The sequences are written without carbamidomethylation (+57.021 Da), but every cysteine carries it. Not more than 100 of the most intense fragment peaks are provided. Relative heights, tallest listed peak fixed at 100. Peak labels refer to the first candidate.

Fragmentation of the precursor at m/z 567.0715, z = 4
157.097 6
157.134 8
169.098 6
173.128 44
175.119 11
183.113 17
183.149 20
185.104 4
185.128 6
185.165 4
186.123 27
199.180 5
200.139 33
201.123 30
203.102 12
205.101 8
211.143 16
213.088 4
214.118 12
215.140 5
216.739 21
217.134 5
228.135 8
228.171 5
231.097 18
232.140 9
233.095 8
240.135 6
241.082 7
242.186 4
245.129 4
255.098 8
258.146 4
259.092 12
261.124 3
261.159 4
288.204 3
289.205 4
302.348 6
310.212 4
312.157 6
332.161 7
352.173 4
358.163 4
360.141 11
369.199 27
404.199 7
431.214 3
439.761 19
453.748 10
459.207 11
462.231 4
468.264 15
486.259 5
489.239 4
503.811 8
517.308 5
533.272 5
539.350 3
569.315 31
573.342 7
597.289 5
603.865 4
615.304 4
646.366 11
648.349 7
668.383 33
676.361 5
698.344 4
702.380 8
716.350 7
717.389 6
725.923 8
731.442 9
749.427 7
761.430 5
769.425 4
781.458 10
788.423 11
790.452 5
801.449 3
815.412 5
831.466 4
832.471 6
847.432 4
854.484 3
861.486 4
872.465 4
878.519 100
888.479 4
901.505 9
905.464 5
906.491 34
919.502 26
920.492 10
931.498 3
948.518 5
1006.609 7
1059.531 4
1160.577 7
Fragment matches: y1 +R = 175.12, y2 +G = 232.14, y3 +H = 369.20, y3(2+) = 185.10, y4 +V = 468.26, y5 +T = 569.32, y6 +V = 668.38, y7 +I = 781.46, y7(3+) = 261.16, y8 +P = 878.52, y8(2+) = 439.76, y9 +K = 1006.61, y9(2+) = 503.81, y11(2+) +SI = 603.87, y13(2+) +PF = 725.92, y14(2+) +E = 790.45, y15(2+) +K = 854.48, b2 +VT = 201.12, b4 +EE = 459.21, b7 +VKE = 815.41, b9 +PF = 1059.53, y3-NH3 = 352.17, y8-NH3 = 861.49, b2-H2O = 183.11, b3-H2O = 312.16, a2 = 173.13, a4 = 431.21, int(PI-CO) = 183.15, int(TE-CO) = 203.10, int(PI) = 211.14, int(TE-H2O) = 213.09, int(PF-CO) = 217.13, int(VK) = 228.17, int(TE) = 231.10, int(KE-H2O) = 240.14, int(EE-H2O) = 241.08, int(IK) = 242.19, int(PF) = 245.13, int(KE) = 258.15, int(EE) = 259.09, int(PIV) = 310.21, int(PFS) = 332.16, int(TEE) = 360.14
Call: VTEEVKEPFSIKPIVTVHGR (prob. 0.99)
PTMs: none; Molecular formula: C103H169N27O30; Matched intensity: 56%; Bonds covered: 15 of 19; Precursor neutral mass: 2264.257 Da; Order not shown by the fragments: V1-T2, P8-F9, S10-I11

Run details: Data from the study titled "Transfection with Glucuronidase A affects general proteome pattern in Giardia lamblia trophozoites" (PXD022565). Derived from Giardia duodenalis assemblage B. Experimental condition: strain: WBC6; material: trophozoites; genotype: wild type (untransfected); medium: modified TYI-S-33. The peptides come from proteins digested with trypsin. Fragment spectra were generated by HCD and measured on Q Exactive HF.